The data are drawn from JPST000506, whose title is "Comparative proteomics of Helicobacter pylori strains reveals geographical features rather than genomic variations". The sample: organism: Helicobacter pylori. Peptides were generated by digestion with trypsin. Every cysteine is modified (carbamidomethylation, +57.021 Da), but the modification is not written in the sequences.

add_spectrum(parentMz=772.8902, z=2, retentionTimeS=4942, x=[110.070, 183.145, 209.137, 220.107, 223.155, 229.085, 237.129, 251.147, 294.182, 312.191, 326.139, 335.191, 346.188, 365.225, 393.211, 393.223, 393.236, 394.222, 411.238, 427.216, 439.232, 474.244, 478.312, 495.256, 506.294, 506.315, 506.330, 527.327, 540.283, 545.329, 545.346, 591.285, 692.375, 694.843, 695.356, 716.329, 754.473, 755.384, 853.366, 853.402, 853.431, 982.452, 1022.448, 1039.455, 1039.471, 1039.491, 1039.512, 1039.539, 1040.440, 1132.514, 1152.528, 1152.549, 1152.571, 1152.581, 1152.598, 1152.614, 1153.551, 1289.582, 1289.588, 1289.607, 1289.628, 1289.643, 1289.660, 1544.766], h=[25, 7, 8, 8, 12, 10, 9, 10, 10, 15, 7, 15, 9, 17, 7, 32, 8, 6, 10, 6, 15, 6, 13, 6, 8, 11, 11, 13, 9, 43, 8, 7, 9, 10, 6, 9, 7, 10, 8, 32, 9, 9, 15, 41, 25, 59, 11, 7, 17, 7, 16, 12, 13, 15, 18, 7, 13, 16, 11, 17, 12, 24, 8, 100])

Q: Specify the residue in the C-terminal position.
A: R, that is, arginine.

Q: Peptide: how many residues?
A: The peptide has 14 residues.

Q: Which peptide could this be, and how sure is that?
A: {"GVVHIGEHQNQNGR": "90%"}

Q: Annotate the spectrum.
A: {"110.070": "H immonium", "346.188": "y3", "393.223": "b4", "474.244": "y4", "478.312": "a5", "506.315": "b5", "545.329": "b6-H2O", "591.285": "b11-H2O++", "692.375": "b7", "694.843": "y12++", "716.329": "y6", "853.402": "y7", "982.452": "y8", "1022.448": "y9-NH3", "1039.471": "y9", "1152.549": "y10", "1289.607": "y11", "1544.766": "parent"}

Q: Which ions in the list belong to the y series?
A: y3, y4, y6, y7, y8, y9, y10, y11 and y12.